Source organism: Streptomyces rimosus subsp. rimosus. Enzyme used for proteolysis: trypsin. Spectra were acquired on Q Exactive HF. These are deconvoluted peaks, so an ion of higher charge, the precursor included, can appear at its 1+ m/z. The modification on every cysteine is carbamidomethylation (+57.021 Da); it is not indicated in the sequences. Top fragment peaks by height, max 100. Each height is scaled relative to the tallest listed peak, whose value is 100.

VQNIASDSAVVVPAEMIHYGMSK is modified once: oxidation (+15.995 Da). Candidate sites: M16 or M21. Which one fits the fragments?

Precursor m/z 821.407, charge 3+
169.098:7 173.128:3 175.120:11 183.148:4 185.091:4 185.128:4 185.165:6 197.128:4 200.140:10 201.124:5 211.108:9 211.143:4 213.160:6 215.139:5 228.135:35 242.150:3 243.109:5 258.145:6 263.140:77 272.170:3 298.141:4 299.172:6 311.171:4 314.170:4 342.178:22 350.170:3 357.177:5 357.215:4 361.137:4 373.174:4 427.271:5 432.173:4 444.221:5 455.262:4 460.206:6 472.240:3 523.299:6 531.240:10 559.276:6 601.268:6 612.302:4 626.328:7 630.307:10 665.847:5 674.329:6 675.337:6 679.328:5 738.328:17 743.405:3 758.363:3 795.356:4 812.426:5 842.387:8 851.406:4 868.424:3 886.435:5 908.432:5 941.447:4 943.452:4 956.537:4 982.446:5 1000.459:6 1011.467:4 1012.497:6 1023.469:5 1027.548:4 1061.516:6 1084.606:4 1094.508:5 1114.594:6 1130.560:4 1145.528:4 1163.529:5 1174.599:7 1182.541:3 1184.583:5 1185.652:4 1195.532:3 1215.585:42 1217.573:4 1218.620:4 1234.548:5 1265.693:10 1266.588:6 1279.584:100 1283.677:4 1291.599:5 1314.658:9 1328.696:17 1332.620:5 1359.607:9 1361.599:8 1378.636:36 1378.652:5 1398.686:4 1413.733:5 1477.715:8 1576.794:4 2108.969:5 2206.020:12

The site that agrees with y5 at 601.268, y6 at 738.328 and y7 at 851.406 is M21 and not M16. The modification lies on M21, hence VQNIASDSAVVVPAEMIHYGM(+15.99)SK.

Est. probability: 0.99
Interpreted peaks: 601.268 (y5), 738.328 (y6), 851.406 (y7), 982.446 (y8), 1182.541 (y10), 1279.584 (y11), 1378.652 (y12), 1477.715 (y13), 1576.794 (y14), 228.135 (b2), 342.178 (b3), 455.262 (b4), 886.435 (b9), 674.329 (y6-CH4SO), 1215.585 (y11-CH4SO), 1314.658 (y12-CH4SO), 211.108 (b2-NH3), 868.424 (b9-H2O), 200.140 (a2), 427.271 (a4), 258.145 (int. SAV), 298.141 (int. PAE), 299.172 (int. NIA), 357.215 (int. SAVV), 361.137 (int. ASDS), 373.174 (int. DSAV), 679.328 (int. PAEMIH)